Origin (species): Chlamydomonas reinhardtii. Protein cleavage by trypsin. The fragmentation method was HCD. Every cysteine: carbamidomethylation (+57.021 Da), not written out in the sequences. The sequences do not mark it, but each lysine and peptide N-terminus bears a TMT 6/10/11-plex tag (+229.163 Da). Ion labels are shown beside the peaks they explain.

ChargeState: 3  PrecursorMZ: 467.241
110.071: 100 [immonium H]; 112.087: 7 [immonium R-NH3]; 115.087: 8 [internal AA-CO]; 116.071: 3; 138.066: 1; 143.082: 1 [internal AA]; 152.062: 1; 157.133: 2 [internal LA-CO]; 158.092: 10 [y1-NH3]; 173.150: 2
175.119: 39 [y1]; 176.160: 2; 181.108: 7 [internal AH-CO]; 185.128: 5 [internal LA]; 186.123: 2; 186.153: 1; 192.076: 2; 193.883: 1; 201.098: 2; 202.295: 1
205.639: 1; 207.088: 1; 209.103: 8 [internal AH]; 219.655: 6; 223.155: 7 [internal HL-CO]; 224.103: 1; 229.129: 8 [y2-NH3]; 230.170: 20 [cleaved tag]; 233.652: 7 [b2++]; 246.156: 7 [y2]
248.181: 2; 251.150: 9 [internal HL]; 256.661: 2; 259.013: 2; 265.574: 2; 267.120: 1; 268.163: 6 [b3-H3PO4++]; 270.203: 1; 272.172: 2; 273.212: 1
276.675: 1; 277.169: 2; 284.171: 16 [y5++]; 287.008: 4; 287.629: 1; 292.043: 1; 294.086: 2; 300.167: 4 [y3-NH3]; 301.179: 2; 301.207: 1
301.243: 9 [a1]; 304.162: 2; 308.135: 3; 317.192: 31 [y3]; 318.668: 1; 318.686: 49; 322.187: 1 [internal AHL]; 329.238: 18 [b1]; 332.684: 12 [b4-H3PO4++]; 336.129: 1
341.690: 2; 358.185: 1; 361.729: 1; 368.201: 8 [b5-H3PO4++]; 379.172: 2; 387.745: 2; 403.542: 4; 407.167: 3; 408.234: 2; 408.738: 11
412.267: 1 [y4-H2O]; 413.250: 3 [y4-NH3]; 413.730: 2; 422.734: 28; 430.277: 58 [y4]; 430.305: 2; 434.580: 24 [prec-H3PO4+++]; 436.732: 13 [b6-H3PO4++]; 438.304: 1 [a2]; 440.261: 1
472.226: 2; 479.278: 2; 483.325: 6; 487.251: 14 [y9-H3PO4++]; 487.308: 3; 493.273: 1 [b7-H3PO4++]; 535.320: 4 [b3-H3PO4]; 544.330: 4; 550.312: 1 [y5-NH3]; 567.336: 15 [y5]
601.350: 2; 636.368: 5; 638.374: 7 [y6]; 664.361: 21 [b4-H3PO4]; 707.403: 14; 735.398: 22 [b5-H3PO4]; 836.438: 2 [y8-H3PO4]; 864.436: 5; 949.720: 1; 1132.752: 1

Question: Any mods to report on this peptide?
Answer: Yes. The peptide carries the following: phosphorylation on S3.

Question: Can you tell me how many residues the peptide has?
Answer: Number of residues: 10.

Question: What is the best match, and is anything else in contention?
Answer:
  VHS(+79.97)EAHLAAR | 99%

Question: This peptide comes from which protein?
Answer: Guanylate cyclase domain-containing protein (CHLRE_14g624450v5, A0A2K3CYA8), residues 1165 to 1174.

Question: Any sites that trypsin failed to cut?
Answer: There are none.

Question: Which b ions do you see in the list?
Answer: b1 and b2.